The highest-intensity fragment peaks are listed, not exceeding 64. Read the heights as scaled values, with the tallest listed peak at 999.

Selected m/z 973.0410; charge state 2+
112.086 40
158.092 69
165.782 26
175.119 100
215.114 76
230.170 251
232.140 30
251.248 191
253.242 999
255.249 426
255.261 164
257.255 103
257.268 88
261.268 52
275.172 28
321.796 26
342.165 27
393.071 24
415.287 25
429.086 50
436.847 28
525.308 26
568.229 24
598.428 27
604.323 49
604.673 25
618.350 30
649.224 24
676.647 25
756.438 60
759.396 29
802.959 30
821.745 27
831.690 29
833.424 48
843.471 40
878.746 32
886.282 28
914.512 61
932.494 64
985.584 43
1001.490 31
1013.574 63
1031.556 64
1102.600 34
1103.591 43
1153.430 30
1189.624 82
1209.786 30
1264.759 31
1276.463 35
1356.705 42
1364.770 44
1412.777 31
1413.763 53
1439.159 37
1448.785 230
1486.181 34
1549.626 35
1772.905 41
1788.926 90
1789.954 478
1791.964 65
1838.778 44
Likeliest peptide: [+42.0106]-ALDGK[+229.1629]SAVVTGAAMGIGR
Estimated confidence: very strong
Error: +0.5 ppm | Share of listed intensity explained: 24% | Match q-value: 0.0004 | Protein: 15-hydroxyprostaglandin dehydrogenase [NAD(+)] (A0A3Q2EKM4) | Location: 2-19 | Species: Cyprinodon variegatus | Measured neutral mass: 1944.067 Da | Residues whose order the peaks leave open: A1-D3, G4-K5, T10-A12, M14-I16
Assigned peaks: {"y1": 175.119, "y2": 232.140, "y6": 604.323, "y9": 833.424, "y10": 932.494, "y11": 1031.556, "y12": 1102.600, "y13": 1189.624, "b3": 342.165, "b5": 756.438, "b6": 843.471, "b7": 914.512, "b8": 1013.574, "b13": 1412.777, "y1-NH3": 158.092, "y2-NH3": 215.114, "a8": 985.584, "R-NH3 immonium": 112.086, "cleaved tag": 230.170}

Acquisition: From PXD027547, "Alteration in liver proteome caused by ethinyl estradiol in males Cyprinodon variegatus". Material from Cyprinodon variegatus was analysed. The sample: run type: fraction series; material: liver; sex: male; TMT mix: 5 ethinyl estradiol 100 ng/L pools and 5 solvent control (DMSO) pools; time: 7 days exposure. Cleavage enzyme: trypsin. Instrument = LTQ Orbitrap Elite.